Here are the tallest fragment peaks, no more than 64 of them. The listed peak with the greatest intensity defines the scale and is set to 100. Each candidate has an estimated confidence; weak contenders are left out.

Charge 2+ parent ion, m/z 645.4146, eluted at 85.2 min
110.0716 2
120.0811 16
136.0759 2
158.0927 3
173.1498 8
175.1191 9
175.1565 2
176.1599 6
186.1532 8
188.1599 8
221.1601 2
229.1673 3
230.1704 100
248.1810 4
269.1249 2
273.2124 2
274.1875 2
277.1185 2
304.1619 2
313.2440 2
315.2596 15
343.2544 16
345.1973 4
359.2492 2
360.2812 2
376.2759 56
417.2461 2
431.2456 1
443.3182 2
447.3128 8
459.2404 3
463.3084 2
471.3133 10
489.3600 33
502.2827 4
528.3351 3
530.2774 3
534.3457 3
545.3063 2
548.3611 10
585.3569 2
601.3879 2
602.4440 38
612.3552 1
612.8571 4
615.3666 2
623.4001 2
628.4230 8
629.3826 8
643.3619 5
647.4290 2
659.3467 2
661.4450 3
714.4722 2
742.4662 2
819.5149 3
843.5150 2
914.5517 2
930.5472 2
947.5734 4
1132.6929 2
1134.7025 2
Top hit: [TMT6plex]-LQGTLTAK[TMT6plex]
Match confidence: low
Competing matches: [TMT6plex]-LQGTITAK[TMT6plex] [low]
Assignments (best match): intact tag 230.1704; a1 315.2596; b1 343.2544; y1-NH3 359.2492; y1 376.2759; a2 443.3182; y2 447.3128; b2 471.3133; b3 528.3351; y3 548.3611; a4 601.3879; b4-NH3 612.3552; b4 629.3826; y4 661.4450; a5 714.4722; b5 742.4662; y6 819.5149; b6 843.5150; b7 914.5517; y7-NH3 930.5472; y7 947.5734

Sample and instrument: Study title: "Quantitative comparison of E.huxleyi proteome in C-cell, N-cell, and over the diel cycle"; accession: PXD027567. Organism: Emiliania huxleyi. For digestion, trypsin was used. Acquired on Q Exactive HF with HCD.